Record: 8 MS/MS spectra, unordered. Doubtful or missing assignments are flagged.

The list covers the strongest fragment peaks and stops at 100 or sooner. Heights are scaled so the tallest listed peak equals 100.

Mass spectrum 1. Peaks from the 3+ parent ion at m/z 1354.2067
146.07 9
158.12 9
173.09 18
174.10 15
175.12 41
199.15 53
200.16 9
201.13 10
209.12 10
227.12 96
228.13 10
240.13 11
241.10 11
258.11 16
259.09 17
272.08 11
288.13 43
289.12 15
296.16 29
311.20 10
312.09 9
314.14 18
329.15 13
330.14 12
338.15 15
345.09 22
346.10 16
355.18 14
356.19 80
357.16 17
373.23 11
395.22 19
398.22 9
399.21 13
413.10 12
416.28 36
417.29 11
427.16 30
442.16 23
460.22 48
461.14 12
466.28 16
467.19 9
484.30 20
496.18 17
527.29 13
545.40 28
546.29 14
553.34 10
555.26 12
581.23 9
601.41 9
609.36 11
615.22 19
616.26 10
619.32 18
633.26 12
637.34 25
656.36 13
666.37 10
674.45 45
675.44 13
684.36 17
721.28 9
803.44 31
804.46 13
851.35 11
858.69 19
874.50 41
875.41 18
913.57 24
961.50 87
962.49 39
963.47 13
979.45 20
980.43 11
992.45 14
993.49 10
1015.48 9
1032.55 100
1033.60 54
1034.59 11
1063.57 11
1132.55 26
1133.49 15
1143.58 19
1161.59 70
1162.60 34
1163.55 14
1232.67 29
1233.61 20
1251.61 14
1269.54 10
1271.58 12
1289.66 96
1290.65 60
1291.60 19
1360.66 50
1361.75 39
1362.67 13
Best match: (+42.01)-MDGDGDPESVSHPEEAS(+79.97)PEEQPEEAGAEASAEEEQLR [leaning, 70%]; alternatively (+42.01)-MDGDGDPES(+79.97)VSHPEEASPEEQPEEAGAEASAEEEQLR [doubtful, 15%]; alternatively (+42.01)-MDGDGDPESVS(+79.97)HPEEASPEEQPEEAGAEASAEEEQLR [doubtful, 10%]
The peaks do not settle the modification site.
Interpreted peaks (top candidate): y1 (175.12), y2 (288.13), y3 (416.28), y4 (545.40), y5 (674.45), y6 (803.44), y7 (874.50), y8 (961.50), y9 (1032.55), y10 (1161.59), y11 (1232.67), y12 (1289.66), y13 (1360.66), b6 (633.26), b11 (1132.55), b12 (1269.54), y1-NH3 (158.12), y5-H2O (656.36), y9-NH3 (1015.48), b6-H2O (615.22), a1 (146.07), y10-H2O or y31+++ (1143.58), y3 13C (417.29), b6-H2O 13C (616.26), y5 13C (675.44), y6 13C (804.46), y7 13C (875.41), y8 13C (962.49), y9 13C (1033.60), b11 13C (1133.49), y10 13C (1162.60), y11 13C (1233.61), y12 13C (1290.65), y13 13C (1361.75)

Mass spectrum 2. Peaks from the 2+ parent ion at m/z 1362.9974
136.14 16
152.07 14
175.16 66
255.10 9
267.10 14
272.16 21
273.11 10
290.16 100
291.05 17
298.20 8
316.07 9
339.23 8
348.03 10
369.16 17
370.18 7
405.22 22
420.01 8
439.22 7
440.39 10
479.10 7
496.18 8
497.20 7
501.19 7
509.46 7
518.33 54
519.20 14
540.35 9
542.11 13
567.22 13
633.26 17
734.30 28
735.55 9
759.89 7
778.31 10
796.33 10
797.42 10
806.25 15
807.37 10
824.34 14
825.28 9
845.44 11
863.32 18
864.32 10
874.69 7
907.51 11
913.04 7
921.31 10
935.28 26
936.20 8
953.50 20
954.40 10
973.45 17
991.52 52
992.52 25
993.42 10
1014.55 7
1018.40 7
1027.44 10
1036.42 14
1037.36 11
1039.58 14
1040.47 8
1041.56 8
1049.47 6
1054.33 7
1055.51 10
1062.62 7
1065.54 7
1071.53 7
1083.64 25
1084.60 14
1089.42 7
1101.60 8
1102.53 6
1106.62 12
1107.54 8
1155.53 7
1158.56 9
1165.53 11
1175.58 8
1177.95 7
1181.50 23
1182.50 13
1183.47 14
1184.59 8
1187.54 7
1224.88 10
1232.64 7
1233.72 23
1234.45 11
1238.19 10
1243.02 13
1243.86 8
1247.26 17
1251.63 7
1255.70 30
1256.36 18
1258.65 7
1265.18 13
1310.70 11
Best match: none found

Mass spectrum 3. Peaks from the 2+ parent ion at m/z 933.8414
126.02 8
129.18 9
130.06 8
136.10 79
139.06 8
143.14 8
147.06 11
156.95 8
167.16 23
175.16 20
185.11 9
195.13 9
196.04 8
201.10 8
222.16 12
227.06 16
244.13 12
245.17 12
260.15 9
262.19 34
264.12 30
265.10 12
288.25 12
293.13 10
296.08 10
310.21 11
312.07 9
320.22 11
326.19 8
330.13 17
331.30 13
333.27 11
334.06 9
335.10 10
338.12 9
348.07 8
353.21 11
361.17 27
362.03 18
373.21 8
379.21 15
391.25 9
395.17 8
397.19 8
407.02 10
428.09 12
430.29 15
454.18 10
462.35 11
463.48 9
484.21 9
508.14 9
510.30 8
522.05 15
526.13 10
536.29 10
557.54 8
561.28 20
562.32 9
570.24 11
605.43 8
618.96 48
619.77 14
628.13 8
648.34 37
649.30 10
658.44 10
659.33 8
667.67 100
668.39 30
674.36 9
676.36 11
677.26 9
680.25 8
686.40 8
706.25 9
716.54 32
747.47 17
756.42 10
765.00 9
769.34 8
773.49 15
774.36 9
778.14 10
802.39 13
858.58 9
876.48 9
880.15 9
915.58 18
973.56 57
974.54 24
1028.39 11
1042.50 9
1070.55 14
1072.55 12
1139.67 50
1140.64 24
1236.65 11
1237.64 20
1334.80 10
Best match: ST(+79.97)S(+79.97)PPPS(+79.97)PEVWAESR [tentative, 50%]; alternatively S(+79.97)TS(+79.97)PPPS(+79.97)PEVWAESR [doubtful, 35%]; alternatively S(+79.97)T(+79.97)SPPPS(+79.97)PEVWAESR [doubtful, 10%]
The peaks do not settle the modification site.
Interpreted peaks (top candidate): y1 (175.16), y2 (262.19), y3 (391.25), y4 (462.35), y5 (648.34), y6 (747.47), y7 (876.48), y8 (973.56), y10 (1237.64), y11 (1334.80), y12++ (716.54), y2-NH3 (245.17), y3-H2O (373.21), y9-H3PO4 (1042.50), y10-H3PO4 (1139.67), y11-H3PO4 (1236.65), y11-H3PO4++ (618.96), b3-H3PO4 (338.12), y12-H3PO4++ or y11++ (667.67), y5 13C (649.30), y8 13C (974.54)

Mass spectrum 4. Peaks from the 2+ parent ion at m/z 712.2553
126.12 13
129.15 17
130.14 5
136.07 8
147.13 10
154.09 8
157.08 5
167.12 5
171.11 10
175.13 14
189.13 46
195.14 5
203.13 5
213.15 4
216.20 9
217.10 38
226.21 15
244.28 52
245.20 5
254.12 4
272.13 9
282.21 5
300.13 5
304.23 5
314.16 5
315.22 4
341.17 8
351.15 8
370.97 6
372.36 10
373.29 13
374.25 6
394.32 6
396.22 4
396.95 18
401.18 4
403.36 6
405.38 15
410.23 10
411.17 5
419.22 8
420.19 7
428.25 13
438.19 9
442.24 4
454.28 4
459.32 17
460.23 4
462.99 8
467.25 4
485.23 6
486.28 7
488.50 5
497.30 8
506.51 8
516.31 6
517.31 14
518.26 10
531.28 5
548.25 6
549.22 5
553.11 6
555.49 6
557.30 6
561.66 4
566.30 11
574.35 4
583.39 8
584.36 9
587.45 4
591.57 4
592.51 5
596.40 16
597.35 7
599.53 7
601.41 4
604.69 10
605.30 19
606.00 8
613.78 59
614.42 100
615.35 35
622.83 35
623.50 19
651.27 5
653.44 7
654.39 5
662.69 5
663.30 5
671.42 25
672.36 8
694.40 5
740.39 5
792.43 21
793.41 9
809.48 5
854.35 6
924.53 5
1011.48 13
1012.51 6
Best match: SESDS(+79.97)S(+79.97)PDSKPK [fairly confident, 95%]
Modifications: phosphorylation on S5 and phosphorylation on S6; Precursor error: +0.5 ppm; Order not fixed by the main ion series: S1-E2
Interpreted peaks: y1 (147.13), y2 (244.28), y3 (372.36), y4 (459.32), y5 (574.35), y6 (671.42), b2 (217.10), b3 (304.23), b4 (419.22), y1-H2O (129.15), y2-H2O (226.21), y5-NH3 (557.30), y6-H2O (653.44), y7-H3PO4 (740.39), b4-H2O (401.18), a2 (189.13), y4 13C (460.23), y6 13C (672.36)

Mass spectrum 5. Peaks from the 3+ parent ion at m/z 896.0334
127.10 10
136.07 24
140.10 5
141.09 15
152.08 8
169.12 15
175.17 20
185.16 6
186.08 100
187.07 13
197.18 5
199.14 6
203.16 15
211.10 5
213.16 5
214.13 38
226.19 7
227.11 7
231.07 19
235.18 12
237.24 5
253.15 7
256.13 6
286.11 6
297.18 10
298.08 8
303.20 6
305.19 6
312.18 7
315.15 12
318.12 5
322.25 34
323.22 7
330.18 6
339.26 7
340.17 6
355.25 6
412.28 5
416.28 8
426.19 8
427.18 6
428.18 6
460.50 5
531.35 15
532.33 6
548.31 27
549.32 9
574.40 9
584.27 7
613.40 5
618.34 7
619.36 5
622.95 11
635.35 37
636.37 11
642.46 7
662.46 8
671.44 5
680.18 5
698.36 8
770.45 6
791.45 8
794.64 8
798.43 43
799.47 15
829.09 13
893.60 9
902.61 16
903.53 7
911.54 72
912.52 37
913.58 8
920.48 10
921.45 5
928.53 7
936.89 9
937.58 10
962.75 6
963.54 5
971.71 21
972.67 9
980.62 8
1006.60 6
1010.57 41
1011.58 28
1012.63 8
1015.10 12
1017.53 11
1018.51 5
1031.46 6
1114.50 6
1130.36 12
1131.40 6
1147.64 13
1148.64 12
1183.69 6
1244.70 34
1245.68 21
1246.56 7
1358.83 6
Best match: NVTES(+79.97)SSFS(+79.97)GGDNPHVLYSPEFR [tentative, 40%]; alternatively NVTESS(+79.97)SFS(+79.97)GGDNPHVLYSPEFR [doubtful, 35%]; alternatively NVTESSS(+79.97)FS(+79.97)GGDNPHVLYSPEFR [doubtful, 20%]
The peaks do not settle the modification site.
Interpreted peaks (top candidate): y1 (175.17), y2 (322.25), y3++ (226.19), y4 (548.31), y5 (635.35), y6 (798.43), y7 (911.54), y8 (1010.57), y9 (1147.64), y9++ (574.40), y10 (1244.70), y10++ (622.95), y11 (1358.83), y14++ (794.64), y20+++ (791.45), b2 (214.13), b3 (315.15), b6 (698.36), b14++ (770.45), y2-NH3 (305.19), y4-NH3 (531.35), y5-NH3 (618.34), y15-H3PO4++ (829.09), y16-H3PO4++ (902.61), b2-NH3 (197.18), b3-H2O (297.18), b4-H2O (426.19), b18-H2O++ (1017.53), a2 (186.08), a4 (416.28), Y immonium (136.07), y4-NH3 13C (532.33), y4 13C (549.32), y5 13C (636.37), y6 13C (799.47), y7 13C (912.52), y8 13C (1011.58), y9 13C (1148.64), y10 13C (1245.68)

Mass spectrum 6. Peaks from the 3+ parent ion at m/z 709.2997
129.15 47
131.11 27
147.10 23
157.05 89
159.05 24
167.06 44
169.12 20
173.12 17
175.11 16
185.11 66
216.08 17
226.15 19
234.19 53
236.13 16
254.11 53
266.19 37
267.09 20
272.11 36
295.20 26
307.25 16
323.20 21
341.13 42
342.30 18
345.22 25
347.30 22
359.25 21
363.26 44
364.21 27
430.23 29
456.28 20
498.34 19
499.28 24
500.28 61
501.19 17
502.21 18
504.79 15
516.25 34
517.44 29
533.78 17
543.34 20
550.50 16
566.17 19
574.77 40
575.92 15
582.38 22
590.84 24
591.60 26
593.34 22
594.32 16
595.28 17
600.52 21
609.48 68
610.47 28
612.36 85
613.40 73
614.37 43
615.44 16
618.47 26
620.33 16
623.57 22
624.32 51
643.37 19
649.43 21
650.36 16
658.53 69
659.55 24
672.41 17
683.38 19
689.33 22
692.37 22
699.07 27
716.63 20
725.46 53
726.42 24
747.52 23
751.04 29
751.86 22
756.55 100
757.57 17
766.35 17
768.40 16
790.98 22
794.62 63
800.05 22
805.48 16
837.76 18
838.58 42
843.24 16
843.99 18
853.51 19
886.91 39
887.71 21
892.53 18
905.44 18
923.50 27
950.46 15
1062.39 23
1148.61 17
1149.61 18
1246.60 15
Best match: GTPSSSPVS(+79.97)PQES(+79.97)PKHESK [leaning, 75%]; alternatively GTPSSS(+79.97)PVSPQES(+79.97)PKHESK [doubtful, 20%]
The peaks do not settle the modification site.
Interpreted peaks (top candidate): y1 (147.10), y2 (234.19), y3 (363.26), y4 (500.28), y6 (725.46), y9 (1149.61), y10 (1246.60), b2 (159.05), b5 (430.23), y1-H2O (129.15), y3-H2O (345.22), y8-H3PO4 (923.50), y10-H3PO4 (1148.61), y11-H3PO4++ (658.53), y14-H3PO4++ (800.05), y16-H3PO4++ (886.91), a2 (131.11), y13-H3PO4++ or y12++ (756.55), y7 or y15++ (892.53), y4 13C (501.19), y6 13C (726.42)

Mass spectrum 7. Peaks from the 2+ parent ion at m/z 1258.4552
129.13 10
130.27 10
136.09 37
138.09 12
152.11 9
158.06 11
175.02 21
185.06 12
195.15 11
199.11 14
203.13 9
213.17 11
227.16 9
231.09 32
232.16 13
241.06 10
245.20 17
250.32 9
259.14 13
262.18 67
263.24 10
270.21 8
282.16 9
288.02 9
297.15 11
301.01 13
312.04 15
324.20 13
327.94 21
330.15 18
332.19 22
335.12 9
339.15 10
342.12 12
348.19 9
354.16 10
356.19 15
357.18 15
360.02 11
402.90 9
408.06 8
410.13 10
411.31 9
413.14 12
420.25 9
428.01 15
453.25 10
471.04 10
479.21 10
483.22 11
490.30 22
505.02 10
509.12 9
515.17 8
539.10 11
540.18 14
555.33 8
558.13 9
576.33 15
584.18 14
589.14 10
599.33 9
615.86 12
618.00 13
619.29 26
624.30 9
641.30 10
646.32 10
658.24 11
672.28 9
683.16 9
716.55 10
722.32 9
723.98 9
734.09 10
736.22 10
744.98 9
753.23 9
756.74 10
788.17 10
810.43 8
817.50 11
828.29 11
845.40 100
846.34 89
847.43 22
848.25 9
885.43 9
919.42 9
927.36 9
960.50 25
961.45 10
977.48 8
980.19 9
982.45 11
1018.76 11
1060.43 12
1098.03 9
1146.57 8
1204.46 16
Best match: no peptide assigned

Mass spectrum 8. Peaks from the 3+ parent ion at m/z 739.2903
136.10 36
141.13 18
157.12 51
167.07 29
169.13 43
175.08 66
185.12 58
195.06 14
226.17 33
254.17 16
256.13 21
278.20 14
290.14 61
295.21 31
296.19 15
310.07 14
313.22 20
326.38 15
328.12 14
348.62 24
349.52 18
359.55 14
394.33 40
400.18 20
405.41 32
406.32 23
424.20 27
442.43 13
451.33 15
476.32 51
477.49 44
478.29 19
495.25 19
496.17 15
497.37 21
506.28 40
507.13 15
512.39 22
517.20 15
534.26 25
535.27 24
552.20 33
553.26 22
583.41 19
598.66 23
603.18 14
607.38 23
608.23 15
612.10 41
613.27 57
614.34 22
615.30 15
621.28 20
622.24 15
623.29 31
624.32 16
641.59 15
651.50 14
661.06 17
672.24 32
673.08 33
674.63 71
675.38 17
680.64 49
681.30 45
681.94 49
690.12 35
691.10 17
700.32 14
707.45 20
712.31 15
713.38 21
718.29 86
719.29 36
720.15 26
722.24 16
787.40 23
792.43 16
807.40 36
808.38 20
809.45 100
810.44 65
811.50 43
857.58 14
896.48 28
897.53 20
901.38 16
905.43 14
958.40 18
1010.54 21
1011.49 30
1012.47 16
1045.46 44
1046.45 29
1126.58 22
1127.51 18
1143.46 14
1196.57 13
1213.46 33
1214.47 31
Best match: LAAGAES(+79.97)PQPASGNS(+79.97)PSEDDR [fairly confident, 95%]
Modifications: phosphorylation on S7 and phosphorylation on S15; Precursor error: +1.0 ppm; Order not fixed by the main ion series: L1-A2, A5-Q9, P10-S15, E18-D19
Interpreted peaks: y1 (175.08), y2 (290.14), y4 (534.26), y5 (621.28), y6 (718.29), b2 (185.12), b3 (256.13), b4 (313.22), b9 (905.43), y4-NH3 (517.20), y6-H2O (700.32), y7-H3PO4 (787.40), y8-H3PO4 (901.38), y9-H3PO4 (958.40), b2-H2O (167.07), b4-H2O (295.21), b6-H2O (495.25), b9-H3PO4 (807.40), b18-H3PO4++ (857.58), a2 or y1-H2O (157.12), y6 13C (719.29), b9-H3PO4 13C (808.38)

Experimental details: Sample: Mus musculus. Recorded on Orbitrap Fusion Lumos. Fragment tolerance: 0.5 m/z.